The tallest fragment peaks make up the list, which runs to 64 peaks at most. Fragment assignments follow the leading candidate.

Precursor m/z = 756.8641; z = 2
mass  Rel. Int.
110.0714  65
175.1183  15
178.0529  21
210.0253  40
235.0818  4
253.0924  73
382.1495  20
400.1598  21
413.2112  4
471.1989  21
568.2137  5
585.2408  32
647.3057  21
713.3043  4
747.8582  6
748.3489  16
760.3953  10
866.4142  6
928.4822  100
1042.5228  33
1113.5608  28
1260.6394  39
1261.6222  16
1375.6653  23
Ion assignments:
175.1183 → y1
647.3057 → y6
760.3953 → y7
928.4822 → y9
1042.5228 → y10
1113.5608 → y11
1260.6394 → y12
1375.6653 → y13
253.0924 → b2
400.1598 → b3
471.1989 → b4
585.2408 → b5
866.4142 → b8
235.0818 → b2-18
382.1495 → b3-18
568.2137 → b5-17
747.8582 → p-18(2+)
748.3489 → p-17(2+)
110.0714 → immonium H
Best hit: HDFANPAISNAAER (99%)
Modified residues: none
Formula: C64H97N21O22
Monoisotopic mass: 1511.7117 Da
Mass error: +1.3 ppm
Matched intensity: 86%
Backbone bonds with an ion: 8 of 13
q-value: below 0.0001
Protein match: Oxidoreductase (RAM_04735, A0A9R0NRR9)
Residues: 75-88
Protein's organism: Amycolatopsis mediterranei

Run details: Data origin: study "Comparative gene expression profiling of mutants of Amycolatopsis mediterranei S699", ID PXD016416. Source species: Amycolatopsis mediterranei S699. The sample: material: cells. Cleaved with trypsin. The experiment used Q Exactive as its mass spectrometer.